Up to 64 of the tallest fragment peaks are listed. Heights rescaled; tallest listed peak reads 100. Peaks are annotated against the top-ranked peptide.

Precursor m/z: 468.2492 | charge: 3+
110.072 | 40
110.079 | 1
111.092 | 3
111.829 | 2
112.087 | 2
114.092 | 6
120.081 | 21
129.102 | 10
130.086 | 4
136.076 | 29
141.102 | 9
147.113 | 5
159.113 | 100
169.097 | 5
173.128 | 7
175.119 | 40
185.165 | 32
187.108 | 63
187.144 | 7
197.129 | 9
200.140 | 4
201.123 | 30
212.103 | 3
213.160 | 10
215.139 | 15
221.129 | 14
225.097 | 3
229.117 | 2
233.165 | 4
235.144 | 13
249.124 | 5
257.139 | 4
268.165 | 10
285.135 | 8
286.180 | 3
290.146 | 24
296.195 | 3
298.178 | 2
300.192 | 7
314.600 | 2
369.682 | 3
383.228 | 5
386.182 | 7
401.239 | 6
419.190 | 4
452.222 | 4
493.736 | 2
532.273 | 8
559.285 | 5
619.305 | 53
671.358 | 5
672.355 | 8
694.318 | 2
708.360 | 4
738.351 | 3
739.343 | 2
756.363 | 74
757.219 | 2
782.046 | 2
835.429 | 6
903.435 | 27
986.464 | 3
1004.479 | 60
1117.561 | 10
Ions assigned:
175.119 → y1
290.146 → y2
419.190 → y3
532.273 → y4
619.305 → y5
756.363 → y6
903.435 → y7
452.222 → y7^2
1004.479 → y8
1117.561 → y9
559.285 → y9^2
187.108 → b2
738.351 → y6-H2O
739.343 → y6-NH3
369.682 → y6-H2O^2
986.464 → y8-H2O
493.736 → y8-H2O^2
169.097 → b2-H2O
268.165 → b3-H2O
159.113 → a2
173.128 → int SL-CO
185.165 → int VI-CO
187.144 → int IT-CO
197.129 → int IT-H2O
201.123 → int SL
213.160 → int VI
215.139 → int IT
221.129 → int TF-CO
225.097 → int HS
249.124 → int TF
257.139 → int FH-CO
285.135 → int FH
300.192 → int SVI
386.182 → int TFH
401.239 → int SVIT
110.072 → immonium H
112.087 → immonium R-NH3
120.081 → immonium F
Ranked matches:
1. VSVITFHSLEDR, 99%
Molecular formula: C62H99N17O20
Calculated monoisotopic mass: 1401.7252 Da
Error: +0.4 ppm
Bonds covered: 10 of 11
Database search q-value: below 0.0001
Measured neutral mass: 1401.726 Da
Order not shown by the fragments: V1-S2

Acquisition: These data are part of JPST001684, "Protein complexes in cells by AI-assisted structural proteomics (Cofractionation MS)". Sample from Bacillus subtilis subsp. subtilis str. 168. Sample conditions: strain: 168. Proteolysis was carried out with trypsin. Measured on Q Exactive.